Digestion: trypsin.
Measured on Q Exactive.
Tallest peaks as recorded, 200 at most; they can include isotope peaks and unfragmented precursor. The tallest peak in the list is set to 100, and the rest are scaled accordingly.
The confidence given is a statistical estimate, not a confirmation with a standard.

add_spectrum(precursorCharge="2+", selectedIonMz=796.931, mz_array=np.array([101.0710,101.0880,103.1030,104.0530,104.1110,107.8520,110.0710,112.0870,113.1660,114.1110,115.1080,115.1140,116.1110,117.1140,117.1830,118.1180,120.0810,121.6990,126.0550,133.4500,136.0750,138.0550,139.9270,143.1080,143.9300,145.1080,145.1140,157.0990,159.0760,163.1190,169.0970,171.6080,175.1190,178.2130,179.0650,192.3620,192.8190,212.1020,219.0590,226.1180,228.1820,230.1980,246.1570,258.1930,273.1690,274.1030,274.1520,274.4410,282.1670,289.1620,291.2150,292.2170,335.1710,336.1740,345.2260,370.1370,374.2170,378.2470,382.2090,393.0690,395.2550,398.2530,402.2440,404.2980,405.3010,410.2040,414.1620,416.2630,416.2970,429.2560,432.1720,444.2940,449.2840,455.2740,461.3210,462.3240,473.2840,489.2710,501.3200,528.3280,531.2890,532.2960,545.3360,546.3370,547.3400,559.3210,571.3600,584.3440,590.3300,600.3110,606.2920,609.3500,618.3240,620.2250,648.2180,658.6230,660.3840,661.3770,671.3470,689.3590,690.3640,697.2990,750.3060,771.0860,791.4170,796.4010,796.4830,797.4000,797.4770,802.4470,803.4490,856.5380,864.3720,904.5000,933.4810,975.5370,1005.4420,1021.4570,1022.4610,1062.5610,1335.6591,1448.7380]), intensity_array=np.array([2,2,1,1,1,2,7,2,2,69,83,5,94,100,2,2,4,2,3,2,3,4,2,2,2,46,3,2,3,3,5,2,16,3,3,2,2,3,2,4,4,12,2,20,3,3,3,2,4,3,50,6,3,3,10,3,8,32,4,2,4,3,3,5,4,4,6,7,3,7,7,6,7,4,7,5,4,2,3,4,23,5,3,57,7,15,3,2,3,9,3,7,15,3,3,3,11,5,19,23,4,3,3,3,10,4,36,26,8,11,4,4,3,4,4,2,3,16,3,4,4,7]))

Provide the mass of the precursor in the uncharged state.
Taking the proton mass 1.00728 off the m/z and then multiplying by 2 gives 1591.847 Da.

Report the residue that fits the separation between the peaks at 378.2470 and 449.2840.
Subtraction gives 71.0370, which matches the residue mass of alanine (A) (71.0371).

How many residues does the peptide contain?
It has 13 residues.

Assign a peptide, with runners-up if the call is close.
[iTRAQ4plex]-ISADSAIMNPASK[iTRAQ4plex]
Probability: 0.99

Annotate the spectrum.
104.0530 immonium M, 114.1110 tag reporter, 115.1080 tag reporter, 115.1140 tag reporter, 116.1110 tag reporter, 117.1140 tag reporter, 118.1180 tag reporter+i, 145.1080 tag ion, 159.0760 SA internal, 169.0970 PA internal, 212.1020 NP internal, 230.1980 a1, 258.1930 b1, 274.1030 SAD internal, 291.2150 y1, 292.2170 y1+i, 345.2260 b2, 378.2470 y2, 398.2530 b3-H2O, 416.2630 b3, 449.2840 y3, 528.3280 y4-H2O, 531.2890 b4, 532.2960 b4+i, 546.3370 y4, 547.3400 y4+i, 590.3300 a5, 600.3110 b5-H2O, 618.3240 b5, 660.3840 y5, 671.3470 b6-H2O, 689.3590 b6, 690.3640 b6+i, 791.4170 y6, 802.4470 b7, 803.4490 b7+i, 904.5000 y7, 933.4810 b8, 975.5370 y8, 1062.5610 y9, 1335.6591 y12

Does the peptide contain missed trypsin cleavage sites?
No site was missed.